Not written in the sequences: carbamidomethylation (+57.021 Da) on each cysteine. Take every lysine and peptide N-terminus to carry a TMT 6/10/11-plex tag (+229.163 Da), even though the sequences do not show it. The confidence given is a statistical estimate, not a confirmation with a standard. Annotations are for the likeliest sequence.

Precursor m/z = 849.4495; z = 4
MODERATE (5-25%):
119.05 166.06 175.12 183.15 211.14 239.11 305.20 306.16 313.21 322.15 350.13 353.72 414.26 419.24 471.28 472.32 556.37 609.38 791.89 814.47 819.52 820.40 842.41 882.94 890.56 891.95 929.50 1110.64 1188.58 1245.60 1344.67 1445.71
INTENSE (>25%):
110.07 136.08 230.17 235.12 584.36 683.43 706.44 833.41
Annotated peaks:
| m/z | ion |
|---|---|
| 706.44 | y6 |
| 136.08 | Y immonium |
| 110.07 | H immonium |
| 584.36 | b4 |
| 235.12 | internal PH |
| 683.43 | b5 |
| 833.41 | b15-18(2+) |
| 230.17 | intact tag |
| 313.21 | b1 |
| 472.32 | y4 |
| 882.94 | b16-18(2+) |
| 305.20 | y5(2+) |
| 890.56 | y8 |
| 175.12 | y1 |
| 929.50 | b7 |
| 471.28 | b3 |
| 183.15 | internal PI-28 |
| 1110.64 | y10 |
| 819.52 | y7 |
| 842.41 | b15(2+) |
| 239.11 | internal TH |
| 609.38 | y5 |
| 1188.58 | b10 |
| 306.16 | internal PHA |
| 353.72 | y6(2+) |
| 1344.67 | b12 |
| 211.14 | internal PI |
| 556.37 | a4 |
| 814.47 | b6 |
| 891.95 | b16(2+) |
| 419.24 | internal ALPH |
| 1245.60 | b11 |
| 791.89 | b14(2+) |
| 350.13 | internal YEG |
| 1445.71 | b13 |
| 414.26 | b2 |
Match: T[-18.0106]TGIVMDSGDGVTHTVPIYEGYALPHAILR
Posterior probability: 80%
Alternative assignments: TT[-18.0106]GIVMDSGDGVTHTVPIYEGYALPHAILR [10%]
Localization is not certain.

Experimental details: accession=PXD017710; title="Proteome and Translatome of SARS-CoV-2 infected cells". Species of origin: Homo sapiens. Sample details: run type: fraction series; material: cells; fraction: 7. The proteins had been digested by trypsin. Recorded with HCD fragmentation (instrument: Q Exactive HF).